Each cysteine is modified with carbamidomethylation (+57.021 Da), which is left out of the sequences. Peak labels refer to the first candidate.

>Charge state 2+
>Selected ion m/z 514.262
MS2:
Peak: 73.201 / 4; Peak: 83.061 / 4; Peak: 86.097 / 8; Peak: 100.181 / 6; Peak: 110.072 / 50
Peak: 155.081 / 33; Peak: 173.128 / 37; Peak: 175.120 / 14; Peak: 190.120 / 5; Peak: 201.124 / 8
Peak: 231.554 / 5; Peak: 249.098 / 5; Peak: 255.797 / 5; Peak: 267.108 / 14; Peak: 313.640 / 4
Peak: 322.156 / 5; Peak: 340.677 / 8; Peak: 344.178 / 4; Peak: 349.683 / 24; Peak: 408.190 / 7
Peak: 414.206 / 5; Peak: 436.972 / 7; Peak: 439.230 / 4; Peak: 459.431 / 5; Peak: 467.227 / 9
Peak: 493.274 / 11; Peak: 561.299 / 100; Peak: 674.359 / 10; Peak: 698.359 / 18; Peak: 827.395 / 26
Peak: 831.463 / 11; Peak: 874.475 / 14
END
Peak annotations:
561.299	y5
110.072	imm(H)
173.128	a2
827.395	y7
349.683	y6(2+)
698.359	y6
175.120	y1
267.108	int(EH)
467.227	b4
340.677	y6-H2O(2+)
86.097	imm(L/I)
201.124	b2
414.206	y7(2+)
249.098	int(EH-H2O)
439.230	a4
Best match: SIEHPTTSR
Match confidence: high, 95%
Theoretical neutral mass: 1026.5094 Da
Backbone bonds with an ion: 4 of 8
Protein match: N-succinylarginine dihydrolase (astB, O50175)
Residues whose order the peaks leave open: S1-I2, P5-S8

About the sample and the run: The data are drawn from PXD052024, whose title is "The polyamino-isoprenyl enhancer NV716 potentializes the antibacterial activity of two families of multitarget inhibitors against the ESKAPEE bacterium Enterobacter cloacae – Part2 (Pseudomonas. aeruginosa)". The sample was obtained from Pseudomonas aeruginosa BWHPSA046. Sample details: strain: PAO1; material: total cell lysate; extract: streptavidin enrichment of desthiobiotin-clicked proteins. Digestion of the proteins employed trypsin. Data acquired on Q Exactive Plus. Fragment m/z values are singly charged equivalents where a charge could be assigned, and as recorded otherwise.